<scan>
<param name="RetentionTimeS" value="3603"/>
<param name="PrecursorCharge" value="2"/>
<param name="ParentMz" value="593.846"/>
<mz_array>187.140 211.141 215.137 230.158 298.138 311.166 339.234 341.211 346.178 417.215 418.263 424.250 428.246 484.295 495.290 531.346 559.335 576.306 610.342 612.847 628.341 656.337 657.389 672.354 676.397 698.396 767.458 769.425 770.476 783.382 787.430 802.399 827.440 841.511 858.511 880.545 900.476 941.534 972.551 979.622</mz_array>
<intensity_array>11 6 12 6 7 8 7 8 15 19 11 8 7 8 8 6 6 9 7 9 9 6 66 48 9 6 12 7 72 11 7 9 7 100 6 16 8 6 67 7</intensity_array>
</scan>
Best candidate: TLMALGS[Dehydrated]LAVTK (confidence 85%); or none of these (confidence 15%)
PTMs: dehydration on S7
Cleavages seen: 6 of 11
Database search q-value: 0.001
From protein: Transgelin (TAGLN, Q01995)
Location: 129-140
Neutral mass: 1185.677 Da
Peak annotations: 841.511 [y9]; 770.476 [y8]; 972.551 [y10]; 657.389 [y7]; 417.215 [b4]; 346.178 [b3]; 215.137 [b2]; 418.263 [y4]; 628.341 [a7]; 769.425 [b8]; 656.337 [b7]; 531.346 [y5]

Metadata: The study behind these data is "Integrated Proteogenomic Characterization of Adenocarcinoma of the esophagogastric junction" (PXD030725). The sample material stems from Homo sapiens. The sample: material: esophagogastric junction tissue. Digested with trypsin. The measurements were made on autoflex.